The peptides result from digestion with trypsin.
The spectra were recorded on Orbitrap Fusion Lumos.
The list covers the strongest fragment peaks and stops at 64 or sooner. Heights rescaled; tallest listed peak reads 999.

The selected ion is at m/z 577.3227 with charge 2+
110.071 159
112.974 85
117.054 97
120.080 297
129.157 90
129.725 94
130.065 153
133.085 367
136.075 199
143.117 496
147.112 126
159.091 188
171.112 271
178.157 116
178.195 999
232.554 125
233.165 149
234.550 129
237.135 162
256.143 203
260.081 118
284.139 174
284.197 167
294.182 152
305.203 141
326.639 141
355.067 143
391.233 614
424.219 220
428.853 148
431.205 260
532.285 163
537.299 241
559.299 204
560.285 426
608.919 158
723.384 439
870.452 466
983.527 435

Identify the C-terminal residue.
K (lysine).

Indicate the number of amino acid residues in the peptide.
Residue count: 9.

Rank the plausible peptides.
AVLFWLNYK
How sure: 0.99
Could also be: none close

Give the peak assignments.
143.117 a2+, 870.452 y6+, 723.384 y5+, 983.527 y7+, 120.080 F immonium, 171.112 b2+, 537.299 y4+, 424.219 y3+, 136.075 Y immonium, 159.091 W immonium, 284.197 b3+, 147.112 y1+